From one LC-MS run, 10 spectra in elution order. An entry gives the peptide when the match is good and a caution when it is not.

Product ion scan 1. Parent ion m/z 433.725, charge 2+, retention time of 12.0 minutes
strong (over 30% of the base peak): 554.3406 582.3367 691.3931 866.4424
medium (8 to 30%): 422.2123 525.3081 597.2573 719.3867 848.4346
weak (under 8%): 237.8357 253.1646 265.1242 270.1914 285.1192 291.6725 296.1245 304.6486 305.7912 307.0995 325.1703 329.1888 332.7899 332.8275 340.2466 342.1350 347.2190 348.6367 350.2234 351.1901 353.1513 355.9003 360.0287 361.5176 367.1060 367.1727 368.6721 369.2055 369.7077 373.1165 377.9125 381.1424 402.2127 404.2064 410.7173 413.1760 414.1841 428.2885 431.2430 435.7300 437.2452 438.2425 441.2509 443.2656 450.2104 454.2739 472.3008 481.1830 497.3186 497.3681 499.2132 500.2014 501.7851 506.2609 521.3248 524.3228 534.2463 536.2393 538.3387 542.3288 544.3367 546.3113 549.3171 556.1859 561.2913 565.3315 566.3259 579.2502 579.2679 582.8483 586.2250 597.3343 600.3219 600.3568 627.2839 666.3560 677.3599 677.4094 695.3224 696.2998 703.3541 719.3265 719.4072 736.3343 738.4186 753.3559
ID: LRPSAGHE [confident]
Marked peaks: b2-NH3 253.1646, b2 270.1914, y2 285.1192, b6^2+ 291.6725, y3 342.1350, b3-NH3 350.2234, b7-H2O^2+ 351.1901, internal SAGH 353.1513, y7-NH3^2+ 368.6721, y4 413.1760, b4-NH3 437.2452, b4 454.2739, a5 497.3186, y5 500.2014, b5 525.3081, a6 554.3406, y6-H2O 579.2502, b6 582.3367, y6 597.2573, a7 691.3931, b7 719.3867, y7-NH3 736.3343, y7 753.3559, precursor 866.4424

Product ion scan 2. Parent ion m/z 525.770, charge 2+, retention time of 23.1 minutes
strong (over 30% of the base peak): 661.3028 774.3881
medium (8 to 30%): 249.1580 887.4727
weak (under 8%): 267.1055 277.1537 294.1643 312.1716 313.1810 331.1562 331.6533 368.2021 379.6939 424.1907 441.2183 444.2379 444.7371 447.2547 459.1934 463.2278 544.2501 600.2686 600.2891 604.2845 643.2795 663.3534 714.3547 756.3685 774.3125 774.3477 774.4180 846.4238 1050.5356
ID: YILGYEHR [confident]
Marked peaks: a2 249.1580, internal EH 267.1055, b2 277.1537, y2-H2O 294.1643, y5^2+ 331.1562, y3-NH3 424.1907, y3 441.2183, y7^2+ 444.2379, y7^2+ M+1 444.7371, b4 447.2547, y4 604.2845, y5 661.3028, y6-H2O 756.3685, y6 774.3881, y7 887.4727, precursor 1050.5356

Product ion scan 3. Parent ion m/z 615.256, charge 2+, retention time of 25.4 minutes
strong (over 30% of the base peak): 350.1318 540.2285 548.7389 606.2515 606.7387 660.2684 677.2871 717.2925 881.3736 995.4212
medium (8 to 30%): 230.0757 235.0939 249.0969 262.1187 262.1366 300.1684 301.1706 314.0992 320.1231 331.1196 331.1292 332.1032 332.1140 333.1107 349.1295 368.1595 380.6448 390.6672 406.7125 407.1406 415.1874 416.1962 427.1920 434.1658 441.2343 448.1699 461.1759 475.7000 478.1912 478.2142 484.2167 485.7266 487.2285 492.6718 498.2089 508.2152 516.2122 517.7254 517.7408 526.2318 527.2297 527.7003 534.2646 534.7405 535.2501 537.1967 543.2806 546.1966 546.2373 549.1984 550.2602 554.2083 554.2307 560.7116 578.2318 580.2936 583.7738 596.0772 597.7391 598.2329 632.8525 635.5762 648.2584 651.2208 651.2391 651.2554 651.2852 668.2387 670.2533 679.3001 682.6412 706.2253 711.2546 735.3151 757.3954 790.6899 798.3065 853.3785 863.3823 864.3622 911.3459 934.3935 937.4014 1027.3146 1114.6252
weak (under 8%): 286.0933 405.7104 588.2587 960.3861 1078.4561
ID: GKNDFDGFNTD [confident]
Marked peaks: internal ND 230.0757, y2 235.0939, internal FN 262.1187, b3 300.1684, internal FDG 320.1231, y3-H2O 331.1292, y3-NH3 332.1140, y3 349.1295, b4 415.1874, internal DGFN 434.1658, y4-H2O 478.1912, b9^2+ 498.2089, b10-NH3^2+ 540.2285, b10^2+ 548.7389, y10-NH3^2+ 578.2318, precursor-H2O^2+ 606.2515, precursor-NH3^2+ 606.7387, y6-NH3 651.2208, b6-NH3 660.2684, b6 677.2871, b7-NH3 717.2925, y7-NH3 798.3065, a8 853.3785, b8-H2O 863.3823, b8-NH3 864.3622, b8 881.3736, b9 995.4212, b10-H2O 1078.4561

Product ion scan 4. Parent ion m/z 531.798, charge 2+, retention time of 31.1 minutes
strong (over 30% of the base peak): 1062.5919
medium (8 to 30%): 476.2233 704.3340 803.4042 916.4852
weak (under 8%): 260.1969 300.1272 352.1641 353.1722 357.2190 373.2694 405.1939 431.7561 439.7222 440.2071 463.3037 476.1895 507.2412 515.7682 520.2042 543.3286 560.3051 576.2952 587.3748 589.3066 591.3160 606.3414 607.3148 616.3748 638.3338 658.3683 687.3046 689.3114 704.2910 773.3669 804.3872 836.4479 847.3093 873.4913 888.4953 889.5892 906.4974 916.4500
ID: RFGDIDVLK [confident]
Marked peaks: y2 260.1969, b4 476.2233, y5 587.3748, b5 589.3066, b6-NH3 687.3046, b6 704.3340, b7 803.4042, a8 888.4953, y8 906.4974, b8 916.4852, precursor 1062.5919

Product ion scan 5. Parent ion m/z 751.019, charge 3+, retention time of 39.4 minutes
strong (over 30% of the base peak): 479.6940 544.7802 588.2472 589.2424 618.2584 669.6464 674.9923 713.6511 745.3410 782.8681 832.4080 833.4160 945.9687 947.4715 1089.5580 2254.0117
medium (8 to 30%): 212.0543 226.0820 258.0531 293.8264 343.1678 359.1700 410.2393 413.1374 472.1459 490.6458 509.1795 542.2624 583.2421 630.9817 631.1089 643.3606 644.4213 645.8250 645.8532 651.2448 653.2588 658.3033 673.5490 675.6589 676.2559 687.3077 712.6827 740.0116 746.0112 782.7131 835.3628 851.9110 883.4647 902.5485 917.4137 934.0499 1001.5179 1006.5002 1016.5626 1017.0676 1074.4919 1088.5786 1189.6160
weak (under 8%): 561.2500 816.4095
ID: DNMQVVNC(cam)TTPANYFHALR [probable]
Marked peaks: b4-NH3 472.1459, y9^2+ 544.7802, b5 588.2472, y16^3+ 630.9817, y5 643.3606, y11^2+ 645.8250, b6 687.3077, precursor-NH3^3+ 745.3410, y13^2+ 782.8681, y14^2+ 832.4080, y16^2+ 945.9687, y9 1088.5786, y10 1189.6160

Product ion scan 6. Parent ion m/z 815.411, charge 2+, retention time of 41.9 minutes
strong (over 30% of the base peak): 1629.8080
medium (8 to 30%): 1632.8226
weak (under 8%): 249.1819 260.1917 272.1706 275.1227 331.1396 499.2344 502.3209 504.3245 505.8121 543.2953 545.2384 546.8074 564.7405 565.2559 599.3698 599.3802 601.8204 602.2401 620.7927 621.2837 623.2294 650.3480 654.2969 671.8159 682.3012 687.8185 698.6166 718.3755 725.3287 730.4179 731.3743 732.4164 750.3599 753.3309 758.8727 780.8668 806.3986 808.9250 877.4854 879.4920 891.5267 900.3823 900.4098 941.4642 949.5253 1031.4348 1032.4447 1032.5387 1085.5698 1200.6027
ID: LC(cam)GVDHAFMPIEIK [confident]
Marked peaks: y2 260.1917, b3 331.1396, y4 502.3209, y9^2+ 543.2953, b5 545.2384, y5 599.3802, b11^2+ 621.2837, y11^2+ 650.3480, b6 682.3012, y6 730.4179, y13-NH3^2+ 750.3599, b7 753.3309, y13^2+ 758.8727, precursor-H2O^2+ 806.3986, y7 877.4854, b8 900.4098, b9 1031.4348, b9 M+1 1032.4447, y9 1085.5698, y10 1200.6027, precursor 1629.8080

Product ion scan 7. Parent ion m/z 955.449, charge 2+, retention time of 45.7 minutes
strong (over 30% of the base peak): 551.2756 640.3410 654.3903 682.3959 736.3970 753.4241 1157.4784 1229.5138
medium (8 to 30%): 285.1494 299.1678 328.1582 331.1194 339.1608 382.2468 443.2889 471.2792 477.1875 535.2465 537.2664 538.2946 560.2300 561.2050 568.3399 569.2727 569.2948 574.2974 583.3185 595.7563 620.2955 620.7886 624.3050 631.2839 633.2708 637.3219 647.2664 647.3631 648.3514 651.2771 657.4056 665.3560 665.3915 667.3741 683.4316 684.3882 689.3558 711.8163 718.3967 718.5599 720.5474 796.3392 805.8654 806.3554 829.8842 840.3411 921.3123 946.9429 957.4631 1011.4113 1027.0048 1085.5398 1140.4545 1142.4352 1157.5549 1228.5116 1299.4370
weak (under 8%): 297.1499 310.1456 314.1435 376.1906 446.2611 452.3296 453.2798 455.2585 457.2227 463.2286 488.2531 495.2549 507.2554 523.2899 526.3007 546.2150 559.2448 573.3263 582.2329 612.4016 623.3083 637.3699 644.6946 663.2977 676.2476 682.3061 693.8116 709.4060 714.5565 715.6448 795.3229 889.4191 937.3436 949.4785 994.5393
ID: GINVNAIAPGYFDTNNTE [probable]
Marked peaks: y4 477.1875, y5-H2O 560.2300, y5-NH3 561.2050, b6 569.2948, a7 654.3903, b7-NH3 665.3560, y6-NH3 676.2476, b7 682.3959, b8-NH3 736.3970, b8 753.4241, y7 840.3411, precursor-NH3^2+ 946.9429, y10-NH3 1140.4545, y10 1157.4784, y11 1228.5116

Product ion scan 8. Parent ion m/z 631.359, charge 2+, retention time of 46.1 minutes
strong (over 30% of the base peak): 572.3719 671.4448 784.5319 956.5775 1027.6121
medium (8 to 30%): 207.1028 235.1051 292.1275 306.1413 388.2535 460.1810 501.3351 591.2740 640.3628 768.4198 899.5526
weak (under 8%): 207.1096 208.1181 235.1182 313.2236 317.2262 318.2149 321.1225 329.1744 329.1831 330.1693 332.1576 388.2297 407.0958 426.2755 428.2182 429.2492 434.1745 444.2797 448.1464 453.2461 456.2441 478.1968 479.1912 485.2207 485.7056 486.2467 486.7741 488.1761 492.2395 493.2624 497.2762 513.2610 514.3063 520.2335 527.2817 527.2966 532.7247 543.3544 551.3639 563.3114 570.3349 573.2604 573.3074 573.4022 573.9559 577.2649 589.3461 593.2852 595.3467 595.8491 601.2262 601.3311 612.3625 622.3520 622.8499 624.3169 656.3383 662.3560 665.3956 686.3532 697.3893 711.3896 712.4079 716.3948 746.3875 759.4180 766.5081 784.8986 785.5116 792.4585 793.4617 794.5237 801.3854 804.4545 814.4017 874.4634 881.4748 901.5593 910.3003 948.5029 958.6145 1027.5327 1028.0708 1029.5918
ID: AYAGDIVALAGLK [confident]
Marked peaks: a2 207.1096, b2 235.1051, internal YAG 292.1275, b3 306.1413, y4 388.2535, b5-H2O 460.1810, b5 478.1968, y5 501.3351, y11^2+ 514.3063, y6 572.3719, b6-H2O 573.2604, b6 591.2740, y12^2+ 595.8491, precursor-H2O^2+ 622.3520, precursor-NH3^2+ 622.8499, y7 671.4448, y8 784.5319, b9 874.4634, y9 899.5526, y10 956.5775, y11 1027.6121

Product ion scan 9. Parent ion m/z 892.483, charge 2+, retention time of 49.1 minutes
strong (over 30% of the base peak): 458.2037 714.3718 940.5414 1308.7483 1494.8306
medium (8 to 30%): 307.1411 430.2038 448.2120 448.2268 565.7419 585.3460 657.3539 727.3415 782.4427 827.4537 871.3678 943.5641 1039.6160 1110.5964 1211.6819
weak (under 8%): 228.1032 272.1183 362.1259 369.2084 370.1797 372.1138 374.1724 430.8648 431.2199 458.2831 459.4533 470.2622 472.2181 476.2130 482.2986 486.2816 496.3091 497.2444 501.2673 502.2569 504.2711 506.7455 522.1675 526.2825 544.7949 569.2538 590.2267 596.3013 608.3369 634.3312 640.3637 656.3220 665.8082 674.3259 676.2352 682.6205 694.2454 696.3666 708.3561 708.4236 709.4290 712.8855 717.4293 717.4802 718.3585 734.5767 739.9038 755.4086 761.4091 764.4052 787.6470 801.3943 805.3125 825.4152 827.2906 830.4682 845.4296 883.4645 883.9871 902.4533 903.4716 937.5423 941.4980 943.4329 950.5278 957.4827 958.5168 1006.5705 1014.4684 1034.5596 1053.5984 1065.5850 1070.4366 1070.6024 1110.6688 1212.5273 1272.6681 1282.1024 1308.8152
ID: TTSWPTAVLIGGVEQPK [confident]
Marked peaks: b4-H2O 458.2037, internal TSWP 472.2181, b4 476.2130, internal PTAVL 482.2986, y4 501.2673, y6 657.3539, b6 674.3259, y7-H2O 696.3666, y7 714.3718, b7-H2O 727.3415, y15-H2O^2+ 782.4427, y8 827.4537, precursor-H2O^2+ 883.4645, precursor-NH3^2+ 883.9871, y9 940.5414, y10 1039.6160, b10 1070.6024, y11 1110.6688, y12 1211.6819, y13 1308.7483, y14 1494.8306

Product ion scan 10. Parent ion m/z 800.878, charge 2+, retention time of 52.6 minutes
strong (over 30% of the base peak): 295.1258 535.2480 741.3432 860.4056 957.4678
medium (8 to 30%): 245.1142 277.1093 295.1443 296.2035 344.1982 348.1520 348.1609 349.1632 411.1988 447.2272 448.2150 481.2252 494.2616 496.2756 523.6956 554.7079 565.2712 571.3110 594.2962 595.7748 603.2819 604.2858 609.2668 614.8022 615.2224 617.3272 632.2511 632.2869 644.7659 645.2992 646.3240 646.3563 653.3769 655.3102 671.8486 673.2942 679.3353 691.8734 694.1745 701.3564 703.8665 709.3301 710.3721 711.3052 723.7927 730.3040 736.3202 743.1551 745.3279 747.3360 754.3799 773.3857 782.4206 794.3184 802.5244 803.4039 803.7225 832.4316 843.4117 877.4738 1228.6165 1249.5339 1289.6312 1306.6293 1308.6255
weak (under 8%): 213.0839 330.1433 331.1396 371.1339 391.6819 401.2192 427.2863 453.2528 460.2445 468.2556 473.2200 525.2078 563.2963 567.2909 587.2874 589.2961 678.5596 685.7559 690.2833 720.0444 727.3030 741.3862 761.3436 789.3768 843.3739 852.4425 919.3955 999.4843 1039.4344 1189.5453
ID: AVSYNPDIPYSVFE [likely]
Marked peaks: y2 295.1258, internal PYS-H2O 330.1433, internal PYS 348.1520, y4 481.2252, b5 535.2480, b7-NH3 730.3040, y6 741.3432, b7 747.3360, b8-NH3 843.3739, b8 860.4056, b9 957.4678, b11-H2O 1189.5453, b12 1306.6293

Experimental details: Organism(s): Caulobacter vibrioides NA1000. Conditions of this sample: strain: NA1000; medium: PYE. The proteins were cleaved with trypsin. Instrument = timsTOF Pro.